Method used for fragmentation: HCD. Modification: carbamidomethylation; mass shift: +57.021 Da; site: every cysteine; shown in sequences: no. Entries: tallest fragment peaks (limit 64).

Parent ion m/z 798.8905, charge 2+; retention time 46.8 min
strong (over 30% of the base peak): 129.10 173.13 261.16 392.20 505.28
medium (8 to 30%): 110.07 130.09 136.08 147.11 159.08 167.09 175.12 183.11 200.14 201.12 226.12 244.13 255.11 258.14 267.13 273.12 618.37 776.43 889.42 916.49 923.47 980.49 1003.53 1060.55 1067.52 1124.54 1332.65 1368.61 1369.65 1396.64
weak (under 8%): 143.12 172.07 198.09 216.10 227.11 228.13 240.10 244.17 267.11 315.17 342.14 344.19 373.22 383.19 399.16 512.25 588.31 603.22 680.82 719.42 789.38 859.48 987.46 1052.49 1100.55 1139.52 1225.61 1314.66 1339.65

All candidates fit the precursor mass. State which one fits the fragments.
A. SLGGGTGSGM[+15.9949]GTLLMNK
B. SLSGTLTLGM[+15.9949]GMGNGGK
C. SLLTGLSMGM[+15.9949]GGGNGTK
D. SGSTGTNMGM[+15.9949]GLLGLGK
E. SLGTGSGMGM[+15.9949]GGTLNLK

SLGGGTGSGM[+15.9949]GTLLMNK, listed as A. Number of matched b and y ions: 16 for A, 4 for B, 3 for C, 1 for D and 5 for E.

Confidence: firm, 99%
Fragment assignments: 173.13 [a2], 392.20 [y3], 261.16 [y2], 129.10 [y1-H2O], 505.28 [y4], 776.43 [y7], 147.11 [y1], 201.12 [b2], 1124.54 [y11], 1060.55 [y11-CH4SO], 980.49 [y9], 618.37 [y5], 130.09 [y1-NH3], 244.13 [y2-NH3], 1067.52 [y10], 1332.65 [y15-CH4SO], 1396.64 [y15], 916.49 [y9-CH4SO], 273.12 [internal-GGGT], 923.47 [y8], 159.08 [internal-GT], 183.11 [b2-H2O], 1003.53 [y10-CH4SO], 258.14 [b3], 216.10 [internal-GGT], 315.17 [b4], 228.13 [internal-LGG], 512.25 [b7-H2O], 1339.65 [y14], 719.42 [y6], 172.07 [internal-GGG], 198.09 [internal-GGT-H2O]